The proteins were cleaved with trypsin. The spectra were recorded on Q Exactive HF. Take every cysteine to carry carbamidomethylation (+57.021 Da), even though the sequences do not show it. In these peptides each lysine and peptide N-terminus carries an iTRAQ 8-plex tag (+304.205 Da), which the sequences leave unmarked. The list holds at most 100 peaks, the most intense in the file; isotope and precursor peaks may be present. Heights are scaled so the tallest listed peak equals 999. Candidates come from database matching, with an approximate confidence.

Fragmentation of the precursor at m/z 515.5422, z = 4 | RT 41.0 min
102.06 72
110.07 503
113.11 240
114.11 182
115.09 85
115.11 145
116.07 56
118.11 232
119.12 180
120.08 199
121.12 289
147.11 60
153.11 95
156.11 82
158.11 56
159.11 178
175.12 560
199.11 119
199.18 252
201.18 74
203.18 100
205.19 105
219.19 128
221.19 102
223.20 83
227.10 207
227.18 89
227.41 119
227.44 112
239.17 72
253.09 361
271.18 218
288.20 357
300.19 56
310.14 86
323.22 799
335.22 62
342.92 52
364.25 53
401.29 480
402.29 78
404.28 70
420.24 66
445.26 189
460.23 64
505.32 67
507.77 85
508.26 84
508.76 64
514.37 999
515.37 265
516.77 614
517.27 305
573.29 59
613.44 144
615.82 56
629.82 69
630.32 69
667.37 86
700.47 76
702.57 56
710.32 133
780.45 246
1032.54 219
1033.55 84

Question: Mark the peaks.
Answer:
175.12 → y1
288.20 → y2
401.29 → y3
613.44 → y5
700.47 → y6
505.32 → b2
780.45 → b4
1032.54 → b6
629.82 → b8++
271.18 → y2-NH3
507.77 → b6-H2O++
199.11 → int PE-CO
199.18 → int LI-CO
227.10 → int PE
227.18 → int LI
253.09 → int HD
300.19 → int SVL
102.06 → Imm-E
110.07 → Imm-H
113.11 → reporter ion
114.11 → reporter ion
115.11 → reporter ion
118.11 → reporter ion
119.12 → reporter ion
121.12 → reporter ion
402.29 → y3 iso1
630.32 → b8++ iso1

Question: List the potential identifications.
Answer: LSFQHDPETSVLILR [99%]

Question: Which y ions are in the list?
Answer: y1, y2, y3, y5 and y6.

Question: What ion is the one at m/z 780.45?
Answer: The ion b4 accounts for m/z 780.45: the first 4 residues (LSFQ), charge 1+.

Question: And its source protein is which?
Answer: Neutral alpha-glucosidase AB (GANAB, A0A452FP43), residues 937 to 951 (other genes whose proteins hold it: 2).